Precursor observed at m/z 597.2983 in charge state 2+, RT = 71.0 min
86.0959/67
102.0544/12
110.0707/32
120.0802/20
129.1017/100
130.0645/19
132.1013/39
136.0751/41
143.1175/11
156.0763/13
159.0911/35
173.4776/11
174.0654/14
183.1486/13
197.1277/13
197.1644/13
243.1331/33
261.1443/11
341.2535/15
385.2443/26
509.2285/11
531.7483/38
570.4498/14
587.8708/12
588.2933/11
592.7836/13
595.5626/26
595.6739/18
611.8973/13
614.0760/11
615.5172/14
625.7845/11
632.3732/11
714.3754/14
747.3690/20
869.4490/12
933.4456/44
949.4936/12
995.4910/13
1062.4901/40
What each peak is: y1+ +L = 132.1013; y2+ +E = 261.1443; b3+ +KLV = 341.2535; b7+ = 747.3690; b8+ +W = 933.4456; b9+ +E = 1062.4901; b9++ = 531.7483; y2-H2O+ = 243.1331; b8-CH4SO+ = 869.4490; parent-H2O++ = 588.2933; imm. L/I = 86.0959; imm. E = 102.0544; imm. W = 159.0911
ID: KLVDSM(ox)GWEL 90%
Calculated mass: 1192.5798 Da; Precursor mass error: +1.9 ppm; Matched intensity: 42%; Bonds covered: 4 of 9; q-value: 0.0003; Protein: ATP-dependent DNA helicase Q4 (RECQL4, O94761); Position in protein: 991-1000; Taxon: Homo sapiens

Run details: The material is from Homo sapiens. Sample details: run type: fraction series; strain: SK-N-MC expressing HLA-A*02:01; material: cells; health: Ewing sarcoma; treatment: interferon gamma; dose: 100 IU/mL; time: 24 h; extract: HLA class I peptides (bb7.2 immunoprecipitation); fraction: 9. There was no protease digestion in this experiment. The mass spectrometer used was Orbitrap Fusion, with HCD as the fragmentation method.